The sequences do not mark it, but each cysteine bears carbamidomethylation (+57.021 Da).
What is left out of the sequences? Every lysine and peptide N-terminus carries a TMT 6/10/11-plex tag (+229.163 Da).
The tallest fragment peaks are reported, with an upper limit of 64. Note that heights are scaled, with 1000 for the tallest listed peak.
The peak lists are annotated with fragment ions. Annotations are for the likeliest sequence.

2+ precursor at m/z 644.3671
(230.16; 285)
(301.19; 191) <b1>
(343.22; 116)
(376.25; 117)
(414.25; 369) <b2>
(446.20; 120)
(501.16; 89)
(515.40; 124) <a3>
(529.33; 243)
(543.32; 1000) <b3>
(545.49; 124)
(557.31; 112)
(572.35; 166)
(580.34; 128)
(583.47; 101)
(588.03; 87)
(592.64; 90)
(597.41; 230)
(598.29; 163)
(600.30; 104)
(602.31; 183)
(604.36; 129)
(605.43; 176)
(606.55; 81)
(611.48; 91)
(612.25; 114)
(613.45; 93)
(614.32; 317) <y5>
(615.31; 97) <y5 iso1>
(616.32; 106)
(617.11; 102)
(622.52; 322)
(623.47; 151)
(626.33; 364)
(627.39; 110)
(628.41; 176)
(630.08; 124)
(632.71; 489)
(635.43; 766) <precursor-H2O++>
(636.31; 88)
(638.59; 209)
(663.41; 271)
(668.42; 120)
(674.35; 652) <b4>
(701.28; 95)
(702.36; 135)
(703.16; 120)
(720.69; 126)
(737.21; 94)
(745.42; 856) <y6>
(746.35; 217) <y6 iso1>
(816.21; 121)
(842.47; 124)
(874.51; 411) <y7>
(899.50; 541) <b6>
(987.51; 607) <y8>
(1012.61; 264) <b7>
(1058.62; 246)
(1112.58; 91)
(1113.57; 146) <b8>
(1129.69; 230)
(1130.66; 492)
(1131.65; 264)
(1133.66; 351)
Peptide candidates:
#1 ALEMPQITR | high, 99%
PTMs: only the fixed ones | Calculated mass: 1286.7219 Da | Error: -1.8 ppm | Explained intensity: 44% | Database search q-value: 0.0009 | Protein match: Breast cancer anti-estrogen resistance protein 3 (BCAR3, O75815) | Protein positions: 653-661 | Taxon: Homo sapiens

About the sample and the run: organism=Homo sapiens. Conditions of this sample: fraction: 5. The sample was digested using trypsin. Mass spectrometer: Orbitrap Fusion Lumos. Fragmentation method: CID. The fragment scans are low resolution (about ±0.5 m/z).